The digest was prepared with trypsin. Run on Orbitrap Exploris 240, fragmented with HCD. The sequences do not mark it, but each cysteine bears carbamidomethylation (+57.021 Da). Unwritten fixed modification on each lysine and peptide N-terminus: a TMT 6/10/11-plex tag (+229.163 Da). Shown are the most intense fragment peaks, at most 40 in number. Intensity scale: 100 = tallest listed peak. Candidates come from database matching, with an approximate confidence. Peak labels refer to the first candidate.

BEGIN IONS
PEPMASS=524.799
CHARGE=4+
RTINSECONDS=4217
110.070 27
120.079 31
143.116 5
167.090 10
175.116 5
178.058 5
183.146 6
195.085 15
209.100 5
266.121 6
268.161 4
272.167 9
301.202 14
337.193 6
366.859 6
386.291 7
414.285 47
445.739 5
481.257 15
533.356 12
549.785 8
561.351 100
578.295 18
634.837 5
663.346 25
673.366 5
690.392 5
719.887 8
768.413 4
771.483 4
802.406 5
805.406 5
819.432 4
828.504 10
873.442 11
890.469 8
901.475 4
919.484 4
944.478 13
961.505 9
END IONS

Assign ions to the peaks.
- y1, 175.12
- y2, 272.17
- y5, 690.39
- y6, 819.43
- y7, 890.47
- y7^2, 445.74
- y8, 961.51
- y8^2, 481.26
- y9^2, 549.79
- y9^3, 366.86
- y10^2, 578.30
- y11^2, 634.84
- y12^2, 663.35
- y13^2, 719.89
- y14^2, 768.41
- b1, 301.20
- b2, 414.29
- b3, 561.35
- b5, 771.48
- b6, 828.50
- y5-NH3, 673.37
- y6-NH3, 802.41
- y7-NH3, 873.44
- y8-NH3, 944.48
- a2, 386.29
- a3, 533.36
- internal GH-CO, 167.09
- internal GH, 195.09
- internal HA, 209.10
- internal GHA, 266.12
- internal PLG, 268.16
- imm H, 110.07
- imm F, 120.08

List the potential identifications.
  ALFPLGLGHAAEYVRPR (confident, 99%)